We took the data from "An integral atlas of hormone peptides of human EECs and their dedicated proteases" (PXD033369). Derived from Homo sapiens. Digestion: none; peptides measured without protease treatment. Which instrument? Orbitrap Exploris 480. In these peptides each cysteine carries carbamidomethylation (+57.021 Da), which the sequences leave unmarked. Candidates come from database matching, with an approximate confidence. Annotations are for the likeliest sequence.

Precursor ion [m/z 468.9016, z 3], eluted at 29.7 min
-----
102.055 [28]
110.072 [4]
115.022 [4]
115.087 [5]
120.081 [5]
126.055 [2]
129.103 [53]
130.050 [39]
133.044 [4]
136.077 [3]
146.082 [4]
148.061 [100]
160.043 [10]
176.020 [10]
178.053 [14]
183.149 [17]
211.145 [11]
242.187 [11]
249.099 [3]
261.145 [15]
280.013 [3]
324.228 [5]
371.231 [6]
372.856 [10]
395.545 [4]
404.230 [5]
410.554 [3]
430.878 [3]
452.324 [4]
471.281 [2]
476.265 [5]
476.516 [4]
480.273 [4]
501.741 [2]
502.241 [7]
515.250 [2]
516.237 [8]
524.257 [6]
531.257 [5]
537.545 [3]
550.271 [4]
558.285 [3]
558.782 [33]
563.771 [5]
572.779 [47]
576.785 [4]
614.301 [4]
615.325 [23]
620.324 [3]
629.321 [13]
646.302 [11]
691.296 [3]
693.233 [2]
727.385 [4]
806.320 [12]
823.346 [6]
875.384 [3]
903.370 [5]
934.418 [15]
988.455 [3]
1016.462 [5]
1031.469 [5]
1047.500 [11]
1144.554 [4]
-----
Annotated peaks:
m/z 148.061: y1
m/z 261.145: y2
m/z 471.281: y4
m/z 646.302: y10 2+
m/z 242.187: b2
m/z 371.231: b3
m/z 531.257: b4
m/z 691.296: b5
m/z 806.320: b6
m/z 934.418: b7
m/z 1031.469: b8
m/z 516.237: b8 2+
m/z 1144.554: b9
m/z 572.779: b9 2+
m/z 629.321: b10 2+
m/z 130.050: y1-H2O
m/z 1016.462: y8-H2O
m/z 563.771: b9-H2O 2+
m/z 620.324: b10-H2O 2+
m/z 183.149: PL-CO internal
m/z 211.145: PL internal
m/z 324.228: PLL internal
m/z 452.324: KPLL internal
m/z 102.055: imm E
m/z 133.044: imm C(cam)
Possible identities:
1) LKECCDKPLLE | confident, 99%
Mods: only the fixed ones | Calculated mass: 1403.6789 Da | Explained intensity: 57% | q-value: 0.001 | Source protein: Albumin (ALB, P02769) | Taxon: Bos taurus | Neutral mass: 1403.683 Da | Stretches of unproven order: none